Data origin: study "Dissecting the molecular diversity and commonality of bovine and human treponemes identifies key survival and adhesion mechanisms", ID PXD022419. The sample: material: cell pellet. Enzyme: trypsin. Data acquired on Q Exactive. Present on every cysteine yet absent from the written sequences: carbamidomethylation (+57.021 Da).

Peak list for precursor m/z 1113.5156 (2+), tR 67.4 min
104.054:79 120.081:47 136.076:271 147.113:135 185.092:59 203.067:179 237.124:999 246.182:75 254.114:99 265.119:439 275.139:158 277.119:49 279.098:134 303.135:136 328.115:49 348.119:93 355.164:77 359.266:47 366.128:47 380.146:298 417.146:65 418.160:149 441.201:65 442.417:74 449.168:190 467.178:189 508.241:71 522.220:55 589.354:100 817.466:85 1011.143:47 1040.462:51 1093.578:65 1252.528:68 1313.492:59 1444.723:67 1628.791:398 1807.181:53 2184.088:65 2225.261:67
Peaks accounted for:
147.11: y1 +K
246.18: y2 +V
359.27: y3 +L
589.35: y5 +TE
817.47: y7 +LD
1093.58: y9 +FE
1444.72: y12 +STY
265.12: b2 +TY
380.15: b3 +D
467.18: b4 +S
449.17: b4-H2O
237.12: a2
185.09: internal-PS
203.07: internal-DS
277.12: internal-FE
279.10: internal-YD
348.12: internal-YDS-H2O
366.13: internal-YDS
104.05: immonium M
120.08: immonium F
136.08: immonium Y
Suggested sequence: TYDSMPSSTYFELDTELVK (0.99)
Calculated mass: 2225.0086 Da
Precursor error: +3.6 ppm
Cleavages seen: 10 of 18
Stretches of unproven order: T1-Y2, M5-S7, S8-Y10, F11-E12, L13-D14, T15-E16